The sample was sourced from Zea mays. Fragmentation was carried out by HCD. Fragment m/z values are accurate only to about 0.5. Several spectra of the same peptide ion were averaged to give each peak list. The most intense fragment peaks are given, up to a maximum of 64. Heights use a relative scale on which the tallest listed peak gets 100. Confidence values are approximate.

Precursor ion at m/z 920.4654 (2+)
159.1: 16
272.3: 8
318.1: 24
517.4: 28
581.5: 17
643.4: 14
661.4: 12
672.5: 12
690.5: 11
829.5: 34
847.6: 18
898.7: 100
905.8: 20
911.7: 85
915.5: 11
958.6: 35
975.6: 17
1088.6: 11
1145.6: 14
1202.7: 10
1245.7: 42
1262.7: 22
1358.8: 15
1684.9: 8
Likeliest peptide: TESFLTWESLESVRR [probable]
Monoisotopic mass: 1838.9163 Da; Matched intensity: 63%; Cleavages seen: 5 of 14; Order taken from the database: T1-S3, F4-L5, E8-E11, S12-R15
Labelled peaks:
imm. W	159.1
b3+	318.1
y4+	517.4
y9++	581.5
b6-H2O+	661.4
y7-NH3+	829.5
b7-H2O+	847.6
precursor-H2O++	911.7
y8-NH3+	958.6
y8+	975.6
y10-NH3+	1245.7
y10+	1262.7
y11-NH3+	1358.8